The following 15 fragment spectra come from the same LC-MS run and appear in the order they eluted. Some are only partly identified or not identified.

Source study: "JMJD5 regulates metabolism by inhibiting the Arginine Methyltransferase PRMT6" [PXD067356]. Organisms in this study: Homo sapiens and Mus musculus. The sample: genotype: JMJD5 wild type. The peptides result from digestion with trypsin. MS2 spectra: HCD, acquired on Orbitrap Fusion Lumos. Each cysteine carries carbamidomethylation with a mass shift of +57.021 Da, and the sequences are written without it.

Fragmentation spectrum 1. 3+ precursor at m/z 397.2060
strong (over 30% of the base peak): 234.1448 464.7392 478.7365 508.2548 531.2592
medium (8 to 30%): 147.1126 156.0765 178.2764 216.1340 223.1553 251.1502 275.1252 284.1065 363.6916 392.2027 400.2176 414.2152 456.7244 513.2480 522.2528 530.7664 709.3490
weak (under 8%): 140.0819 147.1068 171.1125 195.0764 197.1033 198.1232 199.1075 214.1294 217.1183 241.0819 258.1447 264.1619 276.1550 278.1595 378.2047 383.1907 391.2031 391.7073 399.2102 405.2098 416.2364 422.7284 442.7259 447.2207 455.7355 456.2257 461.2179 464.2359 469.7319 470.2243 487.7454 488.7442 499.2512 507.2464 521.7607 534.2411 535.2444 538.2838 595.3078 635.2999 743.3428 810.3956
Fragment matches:
147.11 y1
234.14 y2
464.24 y4
635.30 y6
488.74 y9^2
214.13 b2
399.21 b4
278.16 b5^2
363.69 b7^2
414.22 b8^2
478.74 b9^2
522.25 b10^2
216.13 y2-H2O
217.12 y2-NH3
197.10 b2-NH3
538.28 b5-NH3
595.31 b6-NH3
709.35 b7-NH3
810.40 b8-NH3
405.21 b8-H2O^2
469.73 b9-H2O^2
470.22 b9-NH3^2
513.25 b10-H2O^2
391.20 precursor-H2O^3
Proposed peptides: {"GRGQRGNTESK": 0.99}
Molecular formula: C45H80N20O18 | Protein: Ribosome quality control complex subunit TCF25 (TCF25, Q9BQ70)

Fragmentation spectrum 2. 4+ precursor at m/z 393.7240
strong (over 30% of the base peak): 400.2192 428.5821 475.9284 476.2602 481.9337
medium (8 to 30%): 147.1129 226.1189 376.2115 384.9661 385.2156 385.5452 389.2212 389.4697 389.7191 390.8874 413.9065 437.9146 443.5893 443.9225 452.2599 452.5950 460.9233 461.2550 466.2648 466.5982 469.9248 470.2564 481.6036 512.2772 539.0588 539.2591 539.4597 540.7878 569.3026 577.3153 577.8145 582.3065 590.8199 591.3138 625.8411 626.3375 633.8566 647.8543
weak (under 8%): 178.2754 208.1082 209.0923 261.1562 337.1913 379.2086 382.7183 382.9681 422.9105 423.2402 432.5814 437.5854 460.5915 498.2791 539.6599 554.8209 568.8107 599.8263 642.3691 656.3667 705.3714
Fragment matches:
147.11 y1
261.16 y2
337.19 b6^2
599.83 b11^2
400.22 b11^3
656.37 b12^2
437.91 b12^3
475.93 b13^3
512.28 b9-NH3^2
540.79 b10-NH3^2
590.82 b11-H2O^2
591.31 b11-NH3^2
647.85 b12-NH3^2
389.22 precursor-H2O^4
389.47 precursor-NH3^4
389.72 precursor-NH3^4 iso1
476.26 b13^3 iso1
Proposed peptides: {"GTTRTRPRNGTLNK": 0.80}

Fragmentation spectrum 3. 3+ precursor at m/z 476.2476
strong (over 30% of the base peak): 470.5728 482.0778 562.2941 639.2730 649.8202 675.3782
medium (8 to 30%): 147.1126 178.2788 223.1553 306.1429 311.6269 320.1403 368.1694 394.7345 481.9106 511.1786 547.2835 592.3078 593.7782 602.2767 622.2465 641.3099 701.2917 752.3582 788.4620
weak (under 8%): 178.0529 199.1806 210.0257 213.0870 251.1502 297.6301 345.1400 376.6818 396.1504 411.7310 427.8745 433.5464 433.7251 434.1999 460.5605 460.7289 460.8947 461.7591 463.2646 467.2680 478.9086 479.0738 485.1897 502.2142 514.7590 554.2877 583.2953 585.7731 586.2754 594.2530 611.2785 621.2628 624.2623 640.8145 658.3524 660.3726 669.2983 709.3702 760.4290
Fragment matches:
147.11 y1
562.29 y5
675.38 y6
788.46 y7
394.73 y7^2
463.26 y8^2
592.31 y10^2
649.82 y11^2
433.55 y11^3
502.21 b4
639.27 b5
320.14 b5^2
752.36 b6
376.68 b6^2
583.30 b10^2
640.81 b11^2
658.35 y6-NH3
641.31 y11-NH3^2
485.19 b4-NH3
621.26 b5-H2O
622.25 b5-NH3
311.63 b5-NH3^2
368.17 b6-NH3^2
611.28 a5
470.57 precursor-NH3^3
223.16 internal HI-CO
251.15 internal HI
396.15 internal EEH
511.18 internal DEEH
Proposed peptides: {"KDEEHILSGRDK": 0.99}
Molecular formula: C59H99N19O22 | Protein: GPALPP motifs-containing protein 1 (GPALPP1, Q8IXQ4)

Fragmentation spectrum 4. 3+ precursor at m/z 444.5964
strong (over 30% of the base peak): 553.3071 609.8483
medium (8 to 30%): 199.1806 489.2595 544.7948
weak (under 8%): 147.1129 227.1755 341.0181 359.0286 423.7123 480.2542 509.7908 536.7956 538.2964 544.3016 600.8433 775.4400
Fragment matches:
147.11 y1
775.44 y7
509.79 y9^2
553.31 y10^2
609.85 y11^2
227.18 b2
536.80 b10^2
544.30 y10-H2O^2
544.79 y10-NH3^2
600.84 y11-H2O^2
199.18 a2
Proposed peptides: {"LLSSRSASNRLK": 0.99}
Molecular formula: C55H102N20O18

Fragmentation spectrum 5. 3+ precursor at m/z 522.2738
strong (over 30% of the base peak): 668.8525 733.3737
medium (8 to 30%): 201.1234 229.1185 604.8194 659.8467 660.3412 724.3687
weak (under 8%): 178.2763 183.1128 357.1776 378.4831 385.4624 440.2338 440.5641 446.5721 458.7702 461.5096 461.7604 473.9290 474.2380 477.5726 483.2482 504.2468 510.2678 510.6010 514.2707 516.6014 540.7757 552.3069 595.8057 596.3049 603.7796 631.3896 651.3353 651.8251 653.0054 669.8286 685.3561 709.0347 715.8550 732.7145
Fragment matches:
631.39 y5
458.77 y7^2
604.82 y9^2
668.85 y10^2
733.37 y11^2
229.12 b2
357.18 b3
596.30 y9-NH3^2
659.85 y10-H2O^2
660.34 y10-NH3^2
724.37 y11-H2O^2
201.12 a2
516.60 precursor-NH3^3
Proposed peptides: {"VEQYERETNRLK": 0.90}
Molecular formula: C66H109N21O23

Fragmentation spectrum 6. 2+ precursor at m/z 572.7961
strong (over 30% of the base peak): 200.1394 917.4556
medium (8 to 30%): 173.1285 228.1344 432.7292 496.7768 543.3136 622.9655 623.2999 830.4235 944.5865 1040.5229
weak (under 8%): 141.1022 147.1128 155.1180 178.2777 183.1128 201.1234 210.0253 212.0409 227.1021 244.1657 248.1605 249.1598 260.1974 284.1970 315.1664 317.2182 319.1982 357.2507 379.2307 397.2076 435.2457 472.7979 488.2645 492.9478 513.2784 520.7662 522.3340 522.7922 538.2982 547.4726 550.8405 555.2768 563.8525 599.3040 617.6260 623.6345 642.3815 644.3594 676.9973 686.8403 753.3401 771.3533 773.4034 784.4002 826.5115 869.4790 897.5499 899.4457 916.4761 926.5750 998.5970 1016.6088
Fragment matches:
147.11 y1
260.20 y2
317.22 y3
543.31 y5
644.36 y6
773.40 y7
830.42 y8
917.46 y9
228.13 b2
315.17 b3
899.45 y9-H2O
200.14 a2
173.13 internal IS-CO
183.11 internal IS-H2O
201.12 internal IS
227.10 internal PE
397.21 internal PEGI
Proposed peptides: {"NISGETPEGIK": 0.99}
Molecular formula: C48H81N13O19 | Protein: HMG box transcription factor BBX (BBX, Q8WY36)

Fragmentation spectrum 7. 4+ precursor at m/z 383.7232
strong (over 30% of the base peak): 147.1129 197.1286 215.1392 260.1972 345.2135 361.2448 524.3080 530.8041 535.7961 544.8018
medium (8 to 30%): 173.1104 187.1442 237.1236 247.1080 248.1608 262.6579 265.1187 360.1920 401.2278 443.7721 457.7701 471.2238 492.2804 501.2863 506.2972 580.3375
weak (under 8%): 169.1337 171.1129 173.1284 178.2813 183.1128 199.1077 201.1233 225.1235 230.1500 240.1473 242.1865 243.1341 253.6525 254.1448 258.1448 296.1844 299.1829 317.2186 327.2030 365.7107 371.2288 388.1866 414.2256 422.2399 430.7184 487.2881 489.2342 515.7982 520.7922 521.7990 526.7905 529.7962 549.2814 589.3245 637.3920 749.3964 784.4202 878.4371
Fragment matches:
147.11 y1
248.16 y2
345.21 y3
173.11 y3^2
299.18 b3
401.23 b8^2
457.77 b9^2
501.29 b10^2
544.80 b11^2
230.15 y2-H2O
327.20 y3-H2O
580.34 b6-NH3
784.42 b8-NH3
492.28 b10-H2O^2
535.80 b11-H2O^2
258.14 internal GIS
Proposed peptides: {"AARAARFGISSVPTK": 0.99}
Molecular formula: C67H114N22O19

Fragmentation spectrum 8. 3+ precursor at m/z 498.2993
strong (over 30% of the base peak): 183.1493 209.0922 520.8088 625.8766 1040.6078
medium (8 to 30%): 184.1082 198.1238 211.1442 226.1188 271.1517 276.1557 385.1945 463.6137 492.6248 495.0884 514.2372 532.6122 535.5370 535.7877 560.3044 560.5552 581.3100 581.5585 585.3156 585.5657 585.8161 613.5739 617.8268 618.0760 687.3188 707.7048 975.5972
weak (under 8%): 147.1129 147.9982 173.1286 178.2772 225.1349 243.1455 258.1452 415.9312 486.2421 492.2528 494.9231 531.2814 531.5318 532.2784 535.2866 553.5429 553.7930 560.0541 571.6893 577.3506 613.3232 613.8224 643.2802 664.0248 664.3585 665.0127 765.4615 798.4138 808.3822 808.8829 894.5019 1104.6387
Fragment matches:
147.11 y1
276.16 y2
1040.61 y9
520.81 y9^2
577.35 y10^2
625.88 y11^2
243.15 b2
258.15 y2-H2O
225.13 b2-H2O
226.12 b2-NH3
492.62 precursor-NH3^3
Proposed peptides: {"NKPIPALRVVEEK": 0.90}
Molecular formula: C67H117N19O19 | Protein: La-related protein 7 (LARP7, Q4G0J3)

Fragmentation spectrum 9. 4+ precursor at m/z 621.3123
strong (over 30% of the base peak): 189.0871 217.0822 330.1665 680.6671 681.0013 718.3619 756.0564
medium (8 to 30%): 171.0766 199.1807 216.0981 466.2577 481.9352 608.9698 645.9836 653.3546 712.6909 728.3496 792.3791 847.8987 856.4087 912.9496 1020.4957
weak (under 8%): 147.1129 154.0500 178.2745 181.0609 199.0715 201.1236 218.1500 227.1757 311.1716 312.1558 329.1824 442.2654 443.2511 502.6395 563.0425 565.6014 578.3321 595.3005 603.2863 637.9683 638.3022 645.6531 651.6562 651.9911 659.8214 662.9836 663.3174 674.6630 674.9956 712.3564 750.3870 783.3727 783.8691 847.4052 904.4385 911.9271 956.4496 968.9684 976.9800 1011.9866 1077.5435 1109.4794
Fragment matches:
147.11 y1
218.15 y2
466.26 y8^2
311.17 y8^3
595.30 y10^2
659.82 y11^2
728.35 y12^2
792.38 y13^2
856.41 y14^2
912.95 y15^2
608.97 y15^3
976.98 y16^2
651.66 y16^3
1020.50 y17^2
680.67 y17^3
718.36 y18^3
756.06 y19^3
217.08 b2
330.17 b3
443.25 b4
201.12 y2-NH3
783.37 y13-H2O^2
783.87 y13-NH3^2
847.41 y14-H2O^2
847.90 y14-NH3^2
904.44 y15-NH3^2
1011.99 y17-NH3^2
199.07 b2-H2O
312.16 b3-H2O
189.09 a2
199.18 internal LL-CO
216.10 internal SQ
227.18 internal LL
329.18 internal LSQ
442.27 internal LLSQ
651.99 y16^3 iso1
681.00 y17^3 iso1
Proposed peptides: {"SELLSQLQQHEEESRAQRDAK": 0.99}
Molecular formula: C101H168N34O39 | Protein: Small ribosomal subunit protein mS31 (MRPS31, Q92665)

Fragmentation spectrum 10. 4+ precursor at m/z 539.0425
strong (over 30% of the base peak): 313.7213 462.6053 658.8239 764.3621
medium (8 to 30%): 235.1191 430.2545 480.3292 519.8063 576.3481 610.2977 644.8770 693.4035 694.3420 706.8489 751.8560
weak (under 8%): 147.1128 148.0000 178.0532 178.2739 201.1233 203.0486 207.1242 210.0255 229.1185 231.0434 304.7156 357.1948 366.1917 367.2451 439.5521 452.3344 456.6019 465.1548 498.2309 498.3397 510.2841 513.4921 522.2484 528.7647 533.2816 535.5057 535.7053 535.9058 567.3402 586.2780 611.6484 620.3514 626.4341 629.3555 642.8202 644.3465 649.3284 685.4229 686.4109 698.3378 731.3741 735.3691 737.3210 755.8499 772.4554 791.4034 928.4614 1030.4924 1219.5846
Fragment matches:
147.11 y1
626.43 y5
313.72 y5^2
510.28 y17^4
498.23 b4
791.40 b7
928.46 b8
522.25 b9^2
586.28 b10^2
642.82 b11^2
706.85 b12^2
764.36 b13^2
698.34 b12-NH3^2
755.85 b13-NH3^2
367.25 internal PRL
480.33 internal PRLL
Proposed peptides: {"DPERPPVHDQLQDPRLLK": 0.99}
Molecular formula: C94H153N29O29 | Protein: Probable helicase senataxin (SETX, Q7Z333)

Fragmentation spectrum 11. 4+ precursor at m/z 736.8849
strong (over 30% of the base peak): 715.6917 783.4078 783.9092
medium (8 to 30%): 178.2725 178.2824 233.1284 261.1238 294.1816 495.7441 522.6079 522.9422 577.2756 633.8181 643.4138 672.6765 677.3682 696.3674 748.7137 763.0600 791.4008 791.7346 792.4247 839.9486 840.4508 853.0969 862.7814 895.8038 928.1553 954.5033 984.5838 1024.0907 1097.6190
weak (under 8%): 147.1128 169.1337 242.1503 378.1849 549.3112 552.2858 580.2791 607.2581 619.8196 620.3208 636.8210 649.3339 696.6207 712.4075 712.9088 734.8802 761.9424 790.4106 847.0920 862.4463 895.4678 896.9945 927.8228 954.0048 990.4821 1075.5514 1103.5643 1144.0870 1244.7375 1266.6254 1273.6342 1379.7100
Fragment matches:
147.11 y1
294.18 y2
677.37 y11^2
734.88 y12^2
783.41 y13^2
522.61 y13^3
839.95 y14^2
954.00 y16^2
862.45 y21^3
895.47 y22^3
927.82 y23^3
261.12 b2
577.28 b9^2
1266.63 b10
633.82 b10^2
1379.71 b11
233.13 a2
552.29 internal YQIF
522.94 y13^3 iso1
783.91 y13^2 iso1
840.45 y14^2 iso1
862.78 y21^3 iso1
954.50 y16^2 iso1
Proposed peptides: {"YPVWLHNQDLLPDANSQRVYQIFK": 0.90}
Molecular formula: C137H202N36O37 | Protein: Isoform 2 of Lung adenoma susceptibility protein 2 (LAS2, Q8IYD9-2)

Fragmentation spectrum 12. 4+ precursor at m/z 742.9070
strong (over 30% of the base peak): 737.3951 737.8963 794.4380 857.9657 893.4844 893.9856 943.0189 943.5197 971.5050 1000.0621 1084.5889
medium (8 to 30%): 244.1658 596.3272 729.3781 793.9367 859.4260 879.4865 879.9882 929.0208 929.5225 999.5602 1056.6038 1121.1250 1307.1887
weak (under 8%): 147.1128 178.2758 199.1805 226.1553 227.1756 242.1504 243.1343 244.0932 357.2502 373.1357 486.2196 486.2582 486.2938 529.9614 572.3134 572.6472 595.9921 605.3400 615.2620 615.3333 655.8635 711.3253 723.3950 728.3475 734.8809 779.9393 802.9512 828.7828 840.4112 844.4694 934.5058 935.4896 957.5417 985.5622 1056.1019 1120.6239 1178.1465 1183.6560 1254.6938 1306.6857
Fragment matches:
147.11 y1
244.17 y2
357.25 y3
486.29 y4
615.33 y5
729.38 y6
971.51 y8
486.26 y8^2
1084.59 y9
1183.66 y10
1254.69 y11
605.34 b10^2
655.86 b11^2
737.40 b12^2
793.94 b13^2
857.97 b14^2
572.31 b14^3
893.48 b15^2
595.99 b15^3
943.02 b16^2
999.56 b17^2
1056.10 b18^2
1120.62 b19^2
1306.69 b22^2
226.16 y2-H2O
840.41 y7-H2O
934.51 b16-NH3^2
199.18 internal IL-CO
227.18 internal IL
242.15 internal LQ
243.13 internal LE
244.09 internal EN
373.14 internal ENE
486.22 internal LENE
572.65 b14^3 iso1
596.33 b15^3 iso1
737.90 b12^2 iso1
794.44 b13^2 iso1
893.99 b15^2 iso1
943.52 b16^2 iso1
1000.06 b17^2 iso1
1056.60 b18^2 iso1
1121.13 b19^2 iso1
1307.19 b22^2 iso1
Proposed peptides: {"VLEQRRQGLETYLQAVILENEELPK": 0.99}
Molecular formula: C131H218N36O42

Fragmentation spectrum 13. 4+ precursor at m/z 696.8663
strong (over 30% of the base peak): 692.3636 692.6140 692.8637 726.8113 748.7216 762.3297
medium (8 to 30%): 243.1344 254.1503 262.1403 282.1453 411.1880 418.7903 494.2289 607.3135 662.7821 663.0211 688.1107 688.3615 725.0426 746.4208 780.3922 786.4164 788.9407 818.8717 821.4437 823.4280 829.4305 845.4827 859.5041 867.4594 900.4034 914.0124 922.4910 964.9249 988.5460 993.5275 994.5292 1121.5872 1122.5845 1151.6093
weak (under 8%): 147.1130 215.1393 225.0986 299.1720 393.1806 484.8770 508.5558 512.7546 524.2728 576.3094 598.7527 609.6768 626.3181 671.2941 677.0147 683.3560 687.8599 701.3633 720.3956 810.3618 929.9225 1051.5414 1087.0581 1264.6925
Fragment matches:
147.11 y1
262.14 y2
393.18 y3
494.23 y4
607.31 y5
720.40 y6
821.44 y7
922.49 y8
993.53 y9
1121.59 y10
788.94 y14^2
845.48 y15^2
914.01 y16^2
609.68 y16^3
663.02 y17^3
1051.54 y18^2
701.36 y18^3
1087.06 y19^2
725.04 y19^3
1122.58 y20^2
748.72 y20^3
786.42 y21^3
829.43 y22^3
299.17 b3
282.15 b3-NH3
411.19 b4-NH3
524.27 b5-NH3
780.39 b8-H2O
823.43 b15-H2O^2
692.36 precursor-H2O^4
692.61 precursor-NH3^4
215.14 internal TL
243.13 internal LE
692.86 precursor-NH3^4 iso1
994.53 y9 iso1
Proposed peptides: {"QGLELAADCHLSRIVQATTLLTMDK": 0.99}
Molecular formula: C118H202N34O39S2

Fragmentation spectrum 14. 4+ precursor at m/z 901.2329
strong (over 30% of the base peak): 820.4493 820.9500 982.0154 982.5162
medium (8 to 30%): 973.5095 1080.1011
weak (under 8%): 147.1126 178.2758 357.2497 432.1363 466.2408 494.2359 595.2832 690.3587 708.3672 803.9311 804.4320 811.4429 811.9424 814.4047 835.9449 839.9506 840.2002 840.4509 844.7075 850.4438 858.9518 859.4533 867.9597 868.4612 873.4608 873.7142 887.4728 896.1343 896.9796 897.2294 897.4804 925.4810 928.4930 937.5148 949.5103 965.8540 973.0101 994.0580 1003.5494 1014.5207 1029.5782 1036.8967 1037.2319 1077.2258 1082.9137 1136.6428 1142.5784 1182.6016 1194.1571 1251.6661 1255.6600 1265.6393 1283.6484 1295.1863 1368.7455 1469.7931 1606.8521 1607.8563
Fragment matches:
147.11 y1
357.25 y3
973.51 y9
820.45 y15^2
1036.90 y28^3
494.24 b4
595.28 b5
708.37 b6
949.51 b8
867.96 b15^2
982.02 b17^2
811.44 y7-H2O
868.46 y8-H2O
811.94 y15-NH3^2
690.36 b6-H2O
804.43 b7-NH3
858.95 b15-H2O^2
859.45 b15-NH3^2
973.01 b17-H2O^2
466.24 a4
896.98 precursor-NH3^4
820.95 y15^2 iso1
897.23 precursor-NH3^4 iso1
897.48 precursor-NH3^4 iso2
982.52 b17^2 iso1
Proposed peptides: {"IDQHTLLQSIVNRTDLDPRVLSNSGWGQTPIK": 0.90}
Molecular formula: C157H257N47O50

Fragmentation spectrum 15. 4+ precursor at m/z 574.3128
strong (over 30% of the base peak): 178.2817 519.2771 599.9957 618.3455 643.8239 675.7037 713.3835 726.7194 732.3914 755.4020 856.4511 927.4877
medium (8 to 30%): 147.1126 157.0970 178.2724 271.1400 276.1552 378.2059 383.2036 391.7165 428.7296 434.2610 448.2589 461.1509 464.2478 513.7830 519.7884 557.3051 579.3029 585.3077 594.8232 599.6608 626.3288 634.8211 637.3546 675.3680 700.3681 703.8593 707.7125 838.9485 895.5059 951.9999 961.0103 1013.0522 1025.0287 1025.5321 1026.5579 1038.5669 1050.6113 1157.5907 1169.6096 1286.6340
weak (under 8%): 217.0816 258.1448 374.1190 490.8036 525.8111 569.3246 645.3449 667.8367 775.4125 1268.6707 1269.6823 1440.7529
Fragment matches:
147.11 y1
276.16 y2
519.28 y5
618.35 y6
755.40 y7
378.21 y7^2
856.45 y8
428.73 y8^2
927.49 y9
464.25 y9^2
1026.56 y10
513.78 y10^2
1157.59 y11
579.30 y11^2
1286.63 y12
643.82 y12^2
700.37 y13^2
599.66 y16^3
637.35 y17^3
675.37 y18^3
713.38 y19^3
732.39 y20^3
157.10 b2
271.14 b3
626.33 b6
391.72 b7^2
895.51 b8
448.26 b8^2
569.32 b10^2
1268.67 b11
838.95 b15^2
258.14 y2-H2O
634.82 y12-H2O^2
383.20 b7-NH3^2
952.00 b18-NH3^2
600.00 y16^3 iso1
1269.68 b11 iso1
Proposed peptides: {"VGNNLQRLLEMVATHVGSVEK": 0.99}
Molecular formula: C98H168N30O31S | Protein: Kinetochore protein NDC80 homolog (NDC80, O14777)